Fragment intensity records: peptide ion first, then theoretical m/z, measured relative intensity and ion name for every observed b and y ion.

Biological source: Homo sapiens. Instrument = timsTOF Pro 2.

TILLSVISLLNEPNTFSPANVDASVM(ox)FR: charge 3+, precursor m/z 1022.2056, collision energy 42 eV
328.223	999	b3
611.798	207	y11++
655.314	637	y12++
827.524	190	b8
940.608	172	b9
1006.463	792	y18++
1222.589	172	y11
1296.777	620	b12
1309.620	190	y12

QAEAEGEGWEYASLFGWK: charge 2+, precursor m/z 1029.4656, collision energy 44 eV
529.225	999	b5
537.282	512	y4
650.366	548	y5
715.289	682	b7
971.499	670	y8
1286.620	658	y10
1529.706	146	y13

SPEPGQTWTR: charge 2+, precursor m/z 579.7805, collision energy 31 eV
185.092	225	b2
276.167	152	y2
314.135	417	b3
462.246	185	y3
563.294	834	y4
596.267	258	b6
691.352	291	y5
748.374	648	y6
845.426	999	y7
974.469	596	y8

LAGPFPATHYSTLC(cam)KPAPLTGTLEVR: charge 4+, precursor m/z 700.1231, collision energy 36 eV
274.187	386	y2
309.184	219	y5++
403.230	324	y3
446.737	315	b9++
486.271	245	b5
493.287	999	y9++
516.314	377	y4
528.806	430	y10++
577.332	193	y11++
583.324	96	b6
617.362	228	y5
641.380	219	y12++
674.383	88	y6
721.395	403	y13++
775.431	237	y7
871.440	456	b16++
871.977	342	y16++
888.515	543	y8
985.568	386	y9
1012.027	88	b19++
1022.038	193	y18++
1056.605	219	y10
1072.562	96	y19++
1108.081	579	y20++
1153.658	491	y11
1156.607	280	y21++
1243.611	403	b12
1281.753	96	y12
1441.783	579	y13

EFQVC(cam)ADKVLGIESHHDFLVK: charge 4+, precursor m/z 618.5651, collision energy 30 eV
359.265	728	y3
612.822	999	y10++
641.333	970	y11++
697.875	342	y12++
747.409	342	y13++
868.970	799	y15++
895.478	143	y7
904.489	157	y16++
982.510	657	y8
984.504	157	y17++
1281.659	314	y11

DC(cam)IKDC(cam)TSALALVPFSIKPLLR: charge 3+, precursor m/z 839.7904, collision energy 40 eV
276.065	324	b2
370.263	233	y6++
389.149	164	b3
413.779	80	y7++
447.178	80	b7++
487.313	421	y8++
490.694	366	b8++
498.340	77	y4
526.213	153	b9++
535.840	411	y9++
582.755	226	b10++
585.374	174	y10++
618.273	999	b11++
626.435	202	y5
632.271	195	b5
674.815	136	b12++
739.519	188	y6
792.302	52	b6
826.551	205	y7
893.349	38	b7
943.550	35	y17++
973.619	104	y8
1051.418	164	b9
1070.672	435	y9
1169.740	35	y10
1235.539	97	b11
1282.825	38	y11
1348.624	80	b12
1447.692	171	b13

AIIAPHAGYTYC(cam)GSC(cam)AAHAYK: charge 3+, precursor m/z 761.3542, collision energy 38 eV
185.128	722	b2
298.213	623	b3
310.176	504	y2
381.213	574	y3
410.692	673	y7++
454.208	465	y8++
482.719	376	y9++
498.269	653	b10++
518.272	772	y4
562.734	247	y10++
589.309	99	y5
603.361	376	b6
644.266	781	y11++
660.346	287	y6
674.398	247	b7
694.790	514	y12++
731.420	109	b8
804.832	406	y14++
820.377	109	y7
882.895	673	b17++
894.483	336	b9
907.409	465	y8
908.880	514	y16++
951.425	356	b18++
957.406	999	y17++
964.431	603	y9
992.925	524	y18++
995.531	406	b10
1049.467	712	y19++
1068.475	218	b20++
1124.461	801	y10
1158.594	208	b11
1318.625	228	b12
1375.646	356	b13
1388.572	485	y12
1462.678	237	b14
1551.635	544	y13
1608.657	297	y14
1679.694	208	y15

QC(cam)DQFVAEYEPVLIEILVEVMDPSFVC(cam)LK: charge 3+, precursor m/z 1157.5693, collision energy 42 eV
965.476	999	y8
1141.462	682	b9
1324.628	292	y11
1536.780	244	y13